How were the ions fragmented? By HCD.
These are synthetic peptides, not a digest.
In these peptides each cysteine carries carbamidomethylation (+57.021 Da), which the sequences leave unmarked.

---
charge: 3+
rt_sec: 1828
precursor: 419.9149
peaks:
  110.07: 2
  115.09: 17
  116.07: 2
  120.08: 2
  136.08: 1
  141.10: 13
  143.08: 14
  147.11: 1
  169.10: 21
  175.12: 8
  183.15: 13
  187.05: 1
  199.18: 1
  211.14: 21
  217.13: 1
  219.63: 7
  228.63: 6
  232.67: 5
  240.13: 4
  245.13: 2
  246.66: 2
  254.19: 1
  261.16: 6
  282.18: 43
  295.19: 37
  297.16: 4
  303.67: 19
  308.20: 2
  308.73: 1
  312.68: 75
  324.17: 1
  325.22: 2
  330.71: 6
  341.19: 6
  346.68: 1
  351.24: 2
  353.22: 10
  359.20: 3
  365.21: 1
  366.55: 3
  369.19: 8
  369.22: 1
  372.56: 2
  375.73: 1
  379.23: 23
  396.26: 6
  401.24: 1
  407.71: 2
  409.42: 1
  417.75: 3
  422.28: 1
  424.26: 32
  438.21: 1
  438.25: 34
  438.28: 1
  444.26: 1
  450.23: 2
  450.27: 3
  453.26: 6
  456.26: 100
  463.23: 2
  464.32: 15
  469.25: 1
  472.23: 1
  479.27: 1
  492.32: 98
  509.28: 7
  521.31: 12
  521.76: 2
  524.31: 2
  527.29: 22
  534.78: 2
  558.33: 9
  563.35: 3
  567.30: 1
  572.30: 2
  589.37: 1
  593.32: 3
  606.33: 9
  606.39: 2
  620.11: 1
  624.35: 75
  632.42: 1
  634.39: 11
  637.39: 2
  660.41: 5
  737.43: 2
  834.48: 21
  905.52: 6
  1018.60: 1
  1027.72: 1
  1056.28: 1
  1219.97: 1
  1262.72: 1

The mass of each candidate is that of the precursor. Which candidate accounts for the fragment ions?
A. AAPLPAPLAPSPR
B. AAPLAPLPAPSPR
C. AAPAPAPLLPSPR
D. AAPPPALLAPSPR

Answer: B
Match counts for b and y ions: 16 for A, 21 for B, 8 for C and 9 for D.

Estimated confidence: confident, 99%
Assignments: a2 = 115.09 | internal AP-CO = 141.10 | b2 = 143.08 | internal AP = 169.10 | y1 = 175.12 | internal PL-CO = 183.15 | internal PL = 211.14 | y4-H2O++ = 219.63 | y4++ = 228.63 | b3 = 240.13 | internal APL = 282.18 | y6-H2O++ = 303.67 | internal PLP = 308.20 | y6++ = 312.68 | a4 = 325.22 | y3-H2O = 341.19 | b4 = 353.22 | y3 = 359.20 | y7++ = 369.22 | y11+++ = 372.56 | internal PLAP = 379.23 | a5 = 396.26 | y8++ = 417.75 | b5 = 424.26 | y4-H2O = 438.25 | y9-H2O++ = 444.26 | internal PAPSP = 450.23 | y9++ = 453.26 | y4 = 456.26 | internal PLAPL = 492.32 | y5-H2O = 509.28 | b6 = 521.31 | y5 = 527.29 | y11++ = 558.33 | internal PLAPLP = 589.37 | y6-H2O = 606.33 | a7 = 606.39 | y6 = 624.35 | b7 = 634.39 | y7 = 737.43 | y8 = 834.48 | y9 = 905.52 | y10 = 1018.60